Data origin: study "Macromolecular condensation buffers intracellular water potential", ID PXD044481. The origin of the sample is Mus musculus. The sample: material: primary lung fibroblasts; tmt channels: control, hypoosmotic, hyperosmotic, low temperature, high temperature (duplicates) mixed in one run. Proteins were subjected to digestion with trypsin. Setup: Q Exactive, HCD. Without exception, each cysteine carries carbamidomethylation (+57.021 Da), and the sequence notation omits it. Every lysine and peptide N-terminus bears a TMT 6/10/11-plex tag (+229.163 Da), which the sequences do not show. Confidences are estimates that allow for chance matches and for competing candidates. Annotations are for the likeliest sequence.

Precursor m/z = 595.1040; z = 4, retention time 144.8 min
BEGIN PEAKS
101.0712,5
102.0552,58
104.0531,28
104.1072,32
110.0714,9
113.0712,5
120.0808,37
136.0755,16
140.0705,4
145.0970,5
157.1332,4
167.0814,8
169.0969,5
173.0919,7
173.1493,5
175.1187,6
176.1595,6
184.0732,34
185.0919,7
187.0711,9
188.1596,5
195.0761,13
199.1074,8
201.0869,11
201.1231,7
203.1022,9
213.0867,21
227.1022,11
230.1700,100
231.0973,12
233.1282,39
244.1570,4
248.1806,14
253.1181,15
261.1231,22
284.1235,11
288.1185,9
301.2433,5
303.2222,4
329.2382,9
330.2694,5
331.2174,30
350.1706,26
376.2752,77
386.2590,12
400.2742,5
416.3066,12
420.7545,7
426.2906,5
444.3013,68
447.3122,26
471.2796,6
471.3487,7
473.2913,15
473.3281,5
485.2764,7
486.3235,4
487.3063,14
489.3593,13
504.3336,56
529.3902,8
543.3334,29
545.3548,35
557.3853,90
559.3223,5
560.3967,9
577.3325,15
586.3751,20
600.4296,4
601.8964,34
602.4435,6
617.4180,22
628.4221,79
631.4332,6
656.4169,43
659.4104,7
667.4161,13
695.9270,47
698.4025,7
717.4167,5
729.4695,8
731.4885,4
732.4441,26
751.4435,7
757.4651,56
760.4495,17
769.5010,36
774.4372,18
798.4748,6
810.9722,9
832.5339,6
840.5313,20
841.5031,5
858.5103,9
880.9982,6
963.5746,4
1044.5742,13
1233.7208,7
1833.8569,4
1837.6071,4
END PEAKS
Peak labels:
376.28,y1
504.33,y2
617.42,y3
732.44,y4
545.35,y5++
601.90,y6++
667.42,y7++
695.93,y8++
760.45,y9++
810.97,y10++
331.22,b1
444.30,b2
557.39,b3
628.42,b4
757.47,b5
858.51,b6
1044.57,b8
881.00,b12++
486.32,y2-H2O
487.31,y2-NH3
244.16,y2-NH3++
751.44,y9-H2O++
426.29,b2-H2O
303.22,a1
416.31,a2
529.39,a3
600.43,a4
729.47,a5
173.09,int AE-CO
187.07,int EG
201.09,int AE
203.10,int ET-CO
213.09,int ET-H2O
231.10,int ET
288.12,int TEG
471.35,int LK
473.29,int KD
586.38,int LKD
659.41,int GMLK
717.42,int MLKD
101.07,imm. Q
102.06,imm. E
104.05,imm. M
230.17,intact tag
Plausible peptides:
1. TILAETEGMLKDLQK - confident
Mods: only the fixed ones | Formula: C97[13C]12H188N21[15N]3O31S | Calculated mass: 2376.3907 Da | Error: -1.6 ppm | Explained intensity: 61% | Backbone bonds with an ion: 14 of 14 | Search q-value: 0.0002 | Protein: Ribosome-binding protein 1 (Rrbp1, Q99PL5) | Protein positions: 1332-1346